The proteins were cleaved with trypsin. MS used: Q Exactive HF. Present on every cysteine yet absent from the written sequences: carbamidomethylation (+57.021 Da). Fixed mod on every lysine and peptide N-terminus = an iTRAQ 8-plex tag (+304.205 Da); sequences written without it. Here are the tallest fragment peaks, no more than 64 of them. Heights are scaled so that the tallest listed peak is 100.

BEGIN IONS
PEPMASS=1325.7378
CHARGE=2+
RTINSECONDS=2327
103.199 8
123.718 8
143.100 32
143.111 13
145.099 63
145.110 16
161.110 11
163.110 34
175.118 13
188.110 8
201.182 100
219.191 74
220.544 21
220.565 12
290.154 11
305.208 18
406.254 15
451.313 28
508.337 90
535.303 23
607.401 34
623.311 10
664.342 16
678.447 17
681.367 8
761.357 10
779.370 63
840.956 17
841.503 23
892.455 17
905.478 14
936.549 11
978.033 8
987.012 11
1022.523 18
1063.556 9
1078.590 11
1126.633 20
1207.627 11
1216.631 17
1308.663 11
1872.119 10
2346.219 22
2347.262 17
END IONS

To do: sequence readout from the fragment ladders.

The precursor ion at m/z 1325.7378 carries charge 2+, so its neutral mass is 2649.461 Da.

y series, reading in from the C-terminus, initial value water plus a proton (19.018):
y1 451.313: +432.295 = K(+304.21)
y2 508.337: +57.024 = G
y3 607.401: +99.064 = V
y4 678.447: +71.046 = A
y5 841.503: +163.056 = Y
y ion 1126.633: +285.130 = maybe E + R, or V + W; order not shown
Between the last y ion and the whole peptide (MH+): 1523.84 = an unread stretch

Reading the b ions from the N-terminus, with a proton (1.007) as the start:
b1 406.254: +405.247 = T with the terminal +304.21
b2 535.303: +129.049 = E
b3 664.342: +129.039 = E
b4 779.370: +115.028 = D
b5 892.455: +113.085 = L/I

From b 892.455, y 1126.633 and the neutral mass: 632.39 = an unread stretch

What the steps support is TEEDL{632.39}{285.130}YAVGK; they leave the rest open. I and L are not distinguished.

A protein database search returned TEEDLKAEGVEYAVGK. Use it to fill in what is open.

632.39 Da is K(itraq8)AE, whose residues add up to 632.380.
285.130 Da is GVE, whose residues add up to 285.132.
Its calculated mass is 2649.463 Da, and the precursor gives 2649.461.

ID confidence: almost certain, 99%
Fragment matches: y1+ 451.313, y2+ 508.337, y3+ 607.401, y4+ 678.447, y5+ 841.503, y8+ 1126.633, y12+ 1872.119, y12++ 936.549, b1+ 406.254, b2+ 535.303, b3+ 664.342, b4+ 779.370, b5+ 892.455, b10++ 840.956, b11++ 905.478, b12++ 987.012, b13++ 1022.523, b4-H2O+ 761.357, b12-H2O++ 978.033, b14-NH3++ 1063.556, intact tag 305.208